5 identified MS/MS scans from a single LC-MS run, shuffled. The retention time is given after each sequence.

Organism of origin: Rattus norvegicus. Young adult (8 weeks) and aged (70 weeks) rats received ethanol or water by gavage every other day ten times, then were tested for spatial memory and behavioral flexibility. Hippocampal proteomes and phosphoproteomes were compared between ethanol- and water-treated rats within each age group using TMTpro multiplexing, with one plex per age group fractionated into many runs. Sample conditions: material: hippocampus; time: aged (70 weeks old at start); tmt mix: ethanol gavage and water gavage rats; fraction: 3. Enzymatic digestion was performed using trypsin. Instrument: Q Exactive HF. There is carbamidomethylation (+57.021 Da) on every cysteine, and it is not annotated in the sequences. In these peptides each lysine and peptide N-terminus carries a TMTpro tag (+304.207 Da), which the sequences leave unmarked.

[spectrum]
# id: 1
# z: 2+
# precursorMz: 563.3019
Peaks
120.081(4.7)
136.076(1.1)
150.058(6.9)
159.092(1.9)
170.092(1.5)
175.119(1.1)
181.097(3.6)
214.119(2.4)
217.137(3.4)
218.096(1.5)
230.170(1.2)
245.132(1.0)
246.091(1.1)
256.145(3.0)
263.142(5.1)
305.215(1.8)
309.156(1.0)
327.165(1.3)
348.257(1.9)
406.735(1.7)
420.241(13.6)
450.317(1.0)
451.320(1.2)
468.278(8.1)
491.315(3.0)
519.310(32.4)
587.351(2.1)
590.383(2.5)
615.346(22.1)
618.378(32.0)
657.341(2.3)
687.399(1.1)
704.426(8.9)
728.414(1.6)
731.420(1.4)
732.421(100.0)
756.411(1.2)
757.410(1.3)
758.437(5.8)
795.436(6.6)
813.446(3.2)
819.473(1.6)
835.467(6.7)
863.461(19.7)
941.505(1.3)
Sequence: DVVNMLM - 0.99
Marked peaks: b4 732.421, b2 519.310, b3 618.378, b5 863.461, b1 420.241, a4 704.426, y1 150.058, a5 835.467, y2 263.142, a2 491.315, a3 590.383, int. VN 214.119, cleaved tag 305.215, int. NM-28 218.096, int. NM 246.091, y2-18 245.132
Elution time: 94.6 minutes

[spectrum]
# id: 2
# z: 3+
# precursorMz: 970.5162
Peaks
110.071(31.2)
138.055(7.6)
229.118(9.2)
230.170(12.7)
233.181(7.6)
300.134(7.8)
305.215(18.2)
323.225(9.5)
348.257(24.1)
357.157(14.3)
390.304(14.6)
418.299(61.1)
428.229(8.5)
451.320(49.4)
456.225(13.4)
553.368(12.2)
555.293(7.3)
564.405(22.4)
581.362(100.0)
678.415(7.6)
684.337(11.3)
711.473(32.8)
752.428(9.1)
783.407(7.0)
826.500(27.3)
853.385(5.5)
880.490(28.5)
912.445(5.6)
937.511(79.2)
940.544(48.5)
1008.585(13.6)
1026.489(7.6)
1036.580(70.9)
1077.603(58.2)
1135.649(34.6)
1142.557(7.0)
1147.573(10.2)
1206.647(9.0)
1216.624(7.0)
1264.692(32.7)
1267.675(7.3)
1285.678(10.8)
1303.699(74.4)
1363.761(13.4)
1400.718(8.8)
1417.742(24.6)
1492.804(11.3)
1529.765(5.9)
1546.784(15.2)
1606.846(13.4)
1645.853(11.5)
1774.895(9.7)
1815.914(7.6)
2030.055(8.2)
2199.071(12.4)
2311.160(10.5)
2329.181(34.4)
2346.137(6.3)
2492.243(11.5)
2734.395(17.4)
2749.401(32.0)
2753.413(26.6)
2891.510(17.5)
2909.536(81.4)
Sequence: LYPW(+15.99)GVVEVENPEHNDFLK - 0.90
Marked peaks: b2 581.362, precursor 2909.536, b5 937.511, y8 1303.699, b6 1036.580, b1 418.299, y6 1077.603, y1 451.320, y5 940.544, b7 1135.649, y17 2329.181, y3 711.473, b8 1264.692, immonium H 110.071, b4 880.490, y4 826.500, y9 1417.742, y2 564.405, cleaved tag 305.215, y10 1546.784, a1 390.304, int. PW(+15.99)G 357.157, a6 1008.585, b11 1606.846, int. PW(+15.99)GV 456.225, b9 1363.761, b16 2199.071, a2 553.368, y18 2492.243, y11 1645.853, int. PW(+15.99)GVVE 684.337, b10 1492.804, y8-18 1285.678, y17-18 2311.160, y12 1774.895, int. VE 229.118, y7 1206.647, y9-17 1400.718, y15 2030.055, int. PW(+15.99) 300.134, b3 678.415, b13-17 1815.914, int. PW(+15.99)GVV 555.293, b17 2346.137, y10-17 1529.765
Elution time: 85.9 minutes

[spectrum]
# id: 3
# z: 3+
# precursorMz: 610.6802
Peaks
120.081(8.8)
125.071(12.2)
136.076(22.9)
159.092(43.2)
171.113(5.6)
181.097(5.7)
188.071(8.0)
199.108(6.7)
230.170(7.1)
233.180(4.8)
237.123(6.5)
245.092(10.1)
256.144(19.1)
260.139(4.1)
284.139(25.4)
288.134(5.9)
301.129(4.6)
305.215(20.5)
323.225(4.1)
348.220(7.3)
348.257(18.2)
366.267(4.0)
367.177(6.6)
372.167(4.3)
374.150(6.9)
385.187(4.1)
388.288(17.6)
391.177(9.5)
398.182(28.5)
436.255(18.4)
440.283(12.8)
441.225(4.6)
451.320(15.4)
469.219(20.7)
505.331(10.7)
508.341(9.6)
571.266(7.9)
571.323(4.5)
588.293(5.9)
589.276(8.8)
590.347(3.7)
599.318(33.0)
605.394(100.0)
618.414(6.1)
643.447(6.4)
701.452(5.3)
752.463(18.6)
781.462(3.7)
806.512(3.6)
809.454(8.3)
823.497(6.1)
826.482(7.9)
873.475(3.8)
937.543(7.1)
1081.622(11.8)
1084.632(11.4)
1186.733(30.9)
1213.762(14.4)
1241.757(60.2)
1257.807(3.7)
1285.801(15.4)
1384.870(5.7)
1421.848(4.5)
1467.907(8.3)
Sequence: MYPLKPTWW - 0.99
Marked peaks: b5 1241.757, immonium W 159.092, b2 599.318, immonium Y 136.076, cleaved tag 305.215, b1 436.255, a5 1213.762, y2 391.177, y4 589.276, b4 809.454, y4-18 571.266, int. PTW-18 367.177, int. PLK 643.447, b7-18 1421.848, a2 571.323, int. PTW 385.187, a4 781.462, int. YPLK 806.512
Elution time: 92.0 minutes

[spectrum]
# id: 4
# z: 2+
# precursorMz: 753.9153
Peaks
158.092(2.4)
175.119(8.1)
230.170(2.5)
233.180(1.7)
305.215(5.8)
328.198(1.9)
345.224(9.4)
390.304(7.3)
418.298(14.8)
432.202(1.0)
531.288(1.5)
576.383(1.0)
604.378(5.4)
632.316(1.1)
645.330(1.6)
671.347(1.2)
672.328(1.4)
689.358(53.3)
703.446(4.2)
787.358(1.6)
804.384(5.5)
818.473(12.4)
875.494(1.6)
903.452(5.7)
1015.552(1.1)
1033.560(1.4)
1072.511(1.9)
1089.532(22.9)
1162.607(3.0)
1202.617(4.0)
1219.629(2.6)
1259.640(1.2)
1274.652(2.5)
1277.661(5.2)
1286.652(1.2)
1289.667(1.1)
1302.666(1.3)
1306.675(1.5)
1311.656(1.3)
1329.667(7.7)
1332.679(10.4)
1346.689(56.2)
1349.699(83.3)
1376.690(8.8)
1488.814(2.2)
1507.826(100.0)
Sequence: IWVDGTGEGLR - 0.99
Marked peaks: y7 689.358, y10 1089.532, b1 418.298, b4 818.473, y3 345.224, y1 175.119, a1 390.304, cleaved tag 305.215, y9 903.452, y8 804.384, b2 604.378, b3 703.446, b8 1162.607, b9 1219.629, y1-17 158.092, y3-17 328.198, y10-17 1072.511, y8-17 787.358, b5 875.494, y5 531.288, y7-17 672.328, b7 1033.560, y7-18 671.347, b7-18 1015.552, a2 576.383
Elution time: 68.3 minutes

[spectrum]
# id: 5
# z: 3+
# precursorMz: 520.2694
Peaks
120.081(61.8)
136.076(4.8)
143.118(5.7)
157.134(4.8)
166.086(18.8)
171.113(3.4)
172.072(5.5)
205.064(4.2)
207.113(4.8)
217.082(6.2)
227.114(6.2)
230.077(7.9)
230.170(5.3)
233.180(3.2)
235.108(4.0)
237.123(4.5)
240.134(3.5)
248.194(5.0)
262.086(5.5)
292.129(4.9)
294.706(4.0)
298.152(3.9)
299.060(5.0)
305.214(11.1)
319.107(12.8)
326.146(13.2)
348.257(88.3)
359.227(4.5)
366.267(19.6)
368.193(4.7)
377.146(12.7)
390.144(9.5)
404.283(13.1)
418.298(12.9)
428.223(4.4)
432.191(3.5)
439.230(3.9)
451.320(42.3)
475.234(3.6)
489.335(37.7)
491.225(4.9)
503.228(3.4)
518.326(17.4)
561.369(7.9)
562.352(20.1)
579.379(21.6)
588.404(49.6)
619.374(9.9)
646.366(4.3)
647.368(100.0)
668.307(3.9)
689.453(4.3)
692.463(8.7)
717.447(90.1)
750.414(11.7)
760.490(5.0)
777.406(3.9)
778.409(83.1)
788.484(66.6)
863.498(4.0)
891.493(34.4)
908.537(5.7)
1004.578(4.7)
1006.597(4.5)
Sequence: VNEMIIGGGM(+15.99)AF - 0.99
Marked peaks: b3 647.368, b4 778.409, immonium F 120.081, b5 891.493, y1 166.086, b2 518.326, b1 404.283, int. GGGM(+15.99) 319.107, a4 750.414, cleaved tag 305.214, a3 619.374, int. GGM(+15.99) 262.086, int. GGG 172.072, y6-64 491.225, b6 1004.578, y2 237.123, a5 863.498, y7 668.307
Elution time: 93.1 minutes